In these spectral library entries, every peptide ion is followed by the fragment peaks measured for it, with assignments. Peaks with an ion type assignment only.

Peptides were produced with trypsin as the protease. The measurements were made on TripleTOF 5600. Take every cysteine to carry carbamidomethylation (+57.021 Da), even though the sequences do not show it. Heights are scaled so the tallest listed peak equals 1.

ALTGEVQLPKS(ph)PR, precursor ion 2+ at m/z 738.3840
175.1178	0.098 y1
187.0725	0.028 int. GE
226.1545	0.056 int. PK
228.1353	0.035 int. VQ
229.1161	0.028 int. EV
272.1740	0.745 y2
286.1779	0.063 b3
341.1923	0.136 y3-H3PO4
343.1985	0.042 b4
439.1669	0.056 y3
454.2237	0.035 b5-H2O
472.2408	0.079 b5
566.3470	0.348 y5-H3PO4
571.3141	0.084 b6
664.3168	0.288 y5
679.4235	0.081 y6-H3PO4
689.4034	0.200 prec-H3PO4²⁺
699.3665	0.088 b7
777.3953	0.063 y6
794.4404	0.035 b8-H2O
807.4731	0.124 y7-H3PO4
812.4440	0.147 b8
888.4470	0.073 y7-NH3
906.5475	0.056 y8-H3PO4
1004.5316	0.021 y8
1092.6024	0.032 y10-H3PO4
1193.6744	0.035 y11-H3PO4
1475.7596	1.000 prec
Confidence in the match: secure, 99%